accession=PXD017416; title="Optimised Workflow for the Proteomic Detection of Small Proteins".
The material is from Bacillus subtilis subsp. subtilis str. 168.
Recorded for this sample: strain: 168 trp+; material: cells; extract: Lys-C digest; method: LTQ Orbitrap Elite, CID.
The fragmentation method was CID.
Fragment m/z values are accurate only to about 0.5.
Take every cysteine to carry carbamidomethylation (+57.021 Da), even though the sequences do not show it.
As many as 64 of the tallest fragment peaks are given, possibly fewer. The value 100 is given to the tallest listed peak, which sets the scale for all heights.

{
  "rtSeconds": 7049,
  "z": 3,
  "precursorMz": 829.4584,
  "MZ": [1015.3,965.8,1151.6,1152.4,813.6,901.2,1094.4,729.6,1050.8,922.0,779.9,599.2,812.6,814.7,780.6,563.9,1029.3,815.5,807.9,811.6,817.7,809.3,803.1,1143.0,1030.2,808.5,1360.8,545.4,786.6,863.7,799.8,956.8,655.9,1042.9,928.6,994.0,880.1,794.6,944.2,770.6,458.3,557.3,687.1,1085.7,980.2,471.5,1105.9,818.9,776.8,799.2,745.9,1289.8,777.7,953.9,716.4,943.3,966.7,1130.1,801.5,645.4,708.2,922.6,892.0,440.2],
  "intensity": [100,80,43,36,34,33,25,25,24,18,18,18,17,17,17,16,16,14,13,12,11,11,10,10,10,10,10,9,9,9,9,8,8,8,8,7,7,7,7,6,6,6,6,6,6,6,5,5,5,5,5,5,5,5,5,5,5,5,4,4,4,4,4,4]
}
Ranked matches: no confident match
Precursor neutral mass: 2485.353 Da